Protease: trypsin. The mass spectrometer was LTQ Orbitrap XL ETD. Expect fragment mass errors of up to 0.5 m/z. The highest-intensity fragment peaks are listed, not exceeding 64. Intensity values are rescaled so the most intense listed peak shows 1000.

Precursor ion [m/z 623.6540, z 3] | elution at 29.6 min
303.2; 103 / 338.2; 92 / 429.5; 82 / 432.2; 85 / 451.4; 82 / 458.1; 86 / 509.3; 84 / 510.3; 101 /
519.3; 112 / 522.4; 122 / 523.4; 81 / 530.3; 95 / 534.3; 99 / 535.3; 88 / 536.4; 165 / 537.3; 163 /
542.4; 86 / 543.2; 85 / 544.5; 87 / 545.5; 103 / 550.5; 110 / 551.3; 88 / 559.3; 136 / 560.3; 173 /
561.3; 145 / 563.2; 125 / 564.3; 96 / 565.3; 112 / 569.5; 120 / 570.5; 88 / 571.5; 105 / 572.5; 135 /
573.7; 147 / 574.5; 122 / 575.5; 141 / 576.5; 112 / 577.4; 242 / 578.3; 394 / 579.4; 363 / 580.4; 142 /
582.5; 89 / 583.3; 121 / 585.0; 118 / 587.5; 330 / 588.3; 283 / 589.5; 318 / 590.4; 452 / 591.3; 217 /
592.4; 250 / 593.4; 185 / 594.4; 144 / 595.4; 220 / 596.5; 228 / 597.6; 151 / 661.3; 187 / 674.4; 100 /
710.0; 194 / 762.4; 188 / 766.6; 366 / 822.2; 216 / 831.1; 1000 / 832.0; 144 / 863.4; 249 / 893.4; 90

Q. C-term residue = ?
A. Arginine, R.

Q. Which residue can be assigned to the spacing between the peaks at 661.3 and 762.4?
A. The gap comes to 101.1. The residue that fits is threonine (T), residue mass 101.0.

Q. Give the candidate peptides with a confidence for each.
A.
#1 AHELANQELTTASAEKR, firm, 99%

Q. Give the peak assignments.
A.
  303.2 y(2)+
  338.2 b(3)+
  432.2 y(3)+ or y(8)++
  451.4 b(4)+
  522.4 b(5)+
  590.4 y(5)+
  591.3 y(5)+ 13C
  661.3 y(6)+
  674.4 y(12)++
  710.0 y(13)++
  762.4 y(7)+
  766.6 y(14)++
  831.1 y(15)++
  863.4 y(8)+
  893.4 b(8)+

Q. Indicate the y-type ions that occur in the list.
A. y2, y5, y6, y7, y8, y12, y13, y14 and y15.